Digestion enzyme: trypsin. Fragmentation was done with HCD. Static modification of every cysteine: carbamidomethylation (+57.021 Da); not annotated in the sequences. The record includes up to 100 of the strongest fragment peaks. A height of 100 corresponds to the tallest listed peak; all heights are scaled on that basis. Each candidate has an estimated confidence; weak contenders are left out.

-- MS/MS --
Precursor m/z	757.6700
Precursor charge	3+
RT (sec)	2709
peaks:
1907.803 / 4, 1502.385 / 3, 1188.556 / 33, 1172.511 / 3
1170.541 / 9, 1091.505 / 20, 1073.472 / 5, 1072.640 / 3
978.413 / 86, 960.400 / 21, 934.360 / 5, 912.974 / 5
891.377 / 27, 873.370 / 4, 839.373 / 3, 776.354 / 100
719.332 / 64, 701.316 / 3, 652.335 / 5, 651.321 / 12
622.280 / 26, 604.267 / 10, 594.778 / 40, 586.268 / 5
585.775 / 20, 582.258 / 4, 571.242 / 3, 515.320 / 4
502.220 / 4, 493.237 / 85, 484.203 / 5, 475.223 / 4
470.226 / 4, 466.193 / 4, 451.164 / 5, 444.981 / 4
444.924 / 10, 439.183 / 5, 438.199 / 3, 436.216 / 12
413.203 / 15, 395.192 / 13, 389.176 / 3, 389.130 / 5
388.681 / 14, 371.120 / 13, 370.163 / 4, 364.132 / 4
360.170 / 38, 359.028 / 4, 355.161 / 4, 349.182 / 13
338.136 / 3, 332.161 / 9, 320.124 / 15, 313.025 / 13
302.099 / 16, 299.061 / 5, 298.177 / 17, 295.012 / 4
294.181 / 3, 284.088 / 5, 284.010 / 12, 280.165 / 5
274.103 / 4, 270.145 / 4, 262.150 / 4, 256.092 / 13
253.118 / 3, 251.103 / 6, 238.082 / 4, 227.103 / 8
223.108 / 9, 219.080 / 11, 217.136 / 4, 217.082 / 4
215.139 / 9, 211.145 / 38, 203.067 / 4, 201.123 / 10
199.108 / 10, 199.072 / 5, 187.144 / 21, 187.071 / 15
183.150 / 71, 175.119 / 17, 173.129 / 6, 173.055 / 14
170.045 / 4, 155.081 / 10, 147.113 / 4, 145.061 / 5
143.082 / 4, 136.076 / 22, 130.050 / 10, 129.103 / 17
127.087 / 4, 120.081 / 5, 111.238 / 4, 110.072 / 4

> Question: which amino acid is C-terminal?
The residue is arginine (R).

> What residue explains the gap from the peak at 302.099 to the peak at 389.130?
The distance between the peaks is 87.031, which fits the residue mass of serine (S), 87.032.

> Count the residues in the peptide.
Number of residues: 22.

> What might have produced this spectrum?
DGESLSYSMLPLSDGPEGSSSR
Confidence: 90%

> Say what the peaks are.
[(776.354, "y8"), (978.413, "y10"), (493.237, "y5"), (183.150, "internal LP-CO"), (719.332, "y7"), (594.778, "y12²⁺"), (360.170, "y7²⁺"), (211.145, "internal LP"), (1188.556, "y12"), (891.377, "y9"), (622.280, "y6"), (136.076, "immonium Y"), (960.400, "y10-H2O"), (585.775, "y12-H2O²⁺"), (1091.505, "y11"), (175.119, "y1"), (298.177, "internal PLS"), (302.099, "b3"), (187.071, "internal GE"), (320.124, "internal SYS-H2O"), (413.203, "internal PLSD"), (388.681, "y8²⁺"), (173.055, "b2"), (371.120, "b4-H2O"), (349.182, "y3"), (436.216, "y4"), (651.321, "y13²⁺"), (219.080, "internal SM"), (604.267, "y6-H2O"), (201.123, "internal SL"), (199.108, "internal PE-CO"), (155.081, "internal GP"), (332.161, "y3-NH3"), (1170.541, "y12-H2O"), (223.108, "internal SY-CO"), (227.103, "internal PE"), (173.129, "internal SL-CO"), (251.103, "internal SY"), (284.088, "b3-H2O"), (484.203, "b5-H2O"), (145.061, "a2"), (389.130, "b4"), (280.165, "internal PLS-H2O"), (199.072, "internal ES-H2O"), (586.268, "y12-NH3²⁺"), (127.087, "internal GP-CO"), (274.103, "a3"), (203.067, "internal SD"), (217.082, "internal ES"), (262.150, "y2"), (502.220, "b5"), (873.370, "y9-H2O"), (470.226, "internal PLSDG"), (475.223, "y5-H2O"), (701.316, "y7-H2O"), (338.136, "internal SYS"), (571.242, "b6-H2O")]

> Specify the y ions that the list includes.
y1, y2, y3, y4, y5, y6, y7, y8, y9, y10, y11, y12 and y13.

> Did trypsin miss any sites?
None.